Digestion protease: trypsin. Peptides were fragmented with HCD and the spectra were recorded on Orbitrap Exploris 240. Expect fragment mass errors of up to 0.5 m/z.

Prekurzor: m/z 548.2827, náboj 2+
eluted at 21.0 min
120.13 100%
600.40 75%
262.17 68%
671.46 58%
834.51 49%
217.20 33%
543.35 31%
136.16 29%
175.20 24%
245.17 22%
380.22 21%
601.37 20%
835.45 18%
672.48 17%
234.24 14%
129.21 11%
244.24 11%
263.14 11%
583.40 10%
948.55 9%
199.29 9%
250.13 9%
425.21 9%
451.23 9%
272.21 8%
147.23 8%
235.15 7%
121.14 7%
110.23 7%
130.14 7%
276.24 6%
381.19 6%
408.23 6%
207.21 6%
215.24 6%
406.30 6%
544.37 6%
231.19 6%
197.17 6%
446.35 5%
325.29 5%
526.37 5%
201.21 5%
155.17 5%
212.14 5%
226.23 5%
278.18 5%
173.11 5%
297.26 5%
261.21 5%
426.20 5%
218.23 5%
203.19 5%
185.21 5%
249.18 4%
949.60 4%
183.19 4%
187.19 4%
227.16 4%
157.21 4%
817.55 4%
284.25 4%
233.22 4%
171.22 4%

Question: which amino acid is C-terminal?
Arginine (R)

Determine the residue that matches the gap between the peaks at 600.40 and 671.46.
Difference 71.06, in line with alanine (A) (residue mass 71.04).

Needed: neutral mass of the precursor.
Multiplying (m/z − 1.00728) by 2 gives a neutral mass of 1094.551 Da.

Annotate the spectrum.
- y1 +R, 175.20
- y2 +T, 276.24
- y4 +GL, 446.35
- y5 +P, 543.35
- y5++, 272.21
- y6 +G, 600.40
- y7 +A, 671.46
- y8 +Y, 834.51
- y9 +N, 948.55
- b2 +FN, 262.17
- b3 +Y, 425.21
- y1-H2O, 157.21
- y5-NH3, 526.37
- y6-NH3, 583.40
- y8-NH3, 817.55
- b2-H2O, 244.24
- b2-NH3, 245.17
- b3-NH3, 408.23
- a2, 234.24
- imm Y, 136.16
- y5 M+1, 544.37
- y6 M+1, 601.37
- y7 M+1, 672.48
- y8 M+1, 835.45
- y9 M+1, 949.60

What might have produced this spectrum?
FNYAGPGLTR (99%)

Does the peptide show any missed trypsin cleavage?
Count: 0.

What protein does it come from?
protein-glutamine gamma-glutamyltransferase (LOC409425, A0A7M7L9D1), residues 648 to 657.